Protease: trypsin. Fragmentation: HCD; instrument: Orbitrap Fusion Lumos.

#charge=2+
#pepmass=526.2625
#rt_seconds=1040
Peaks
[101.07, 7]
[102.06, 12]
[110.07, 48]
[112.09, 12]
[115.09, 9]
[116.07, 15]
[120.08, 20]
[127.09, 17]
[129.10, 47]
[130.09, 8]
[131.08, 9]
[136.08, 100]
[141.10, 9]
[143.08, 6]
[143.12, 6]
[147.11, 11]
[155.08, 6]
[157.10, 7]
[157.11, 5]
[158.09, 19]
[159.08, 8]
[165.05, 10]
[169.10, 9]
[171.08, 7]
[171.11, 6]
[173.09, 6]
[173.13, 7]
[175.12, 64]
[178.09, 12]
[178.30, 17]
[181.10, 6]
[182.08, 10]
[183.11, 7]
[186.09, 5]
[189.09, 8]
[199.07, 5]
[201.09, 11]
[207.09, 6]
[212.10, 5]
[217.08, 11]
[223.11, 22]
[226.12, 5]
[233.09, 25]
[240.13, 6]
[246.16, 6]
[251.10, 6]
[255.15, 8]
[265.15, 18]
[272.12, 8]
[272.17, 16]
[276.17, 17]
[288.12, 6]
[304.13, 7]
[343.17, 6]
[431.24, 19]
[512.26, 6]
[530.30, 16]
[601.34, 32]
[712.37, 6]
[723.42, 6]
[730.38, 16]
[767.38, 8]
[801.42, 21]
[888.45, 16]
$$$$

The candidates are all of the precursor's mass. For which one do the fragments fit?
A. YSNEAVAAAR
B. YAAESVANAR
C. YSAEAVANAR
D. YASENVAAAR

It's C: YSAEAVANAR.

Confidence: confident, 99%
Peak assignments: immonium Y 136.08, y(1) 175.12, y(6) 601.34, b(2)-18 233.09, a(2) 223.11, y(8) 801.42, y(1)-17 158.09, y(4) 431.24, y(7) 730.38, y(9) 888.45, y(5) 530.30, immonium E 102.06, immonium R-17 112.09, int AE 201.09, int SA-28 131.08, int SA 159.08, int AEA 272.12, b(3)-18 304.13, int AV-28 143.12, int AE-28 173.09, y(3)-17 343.17, int AV 171.11, int SAE 288.12, y(2) 246.16, y(7)-18 712.37, b(2) 251.10, int AN 186.09, y(1)-18 157.11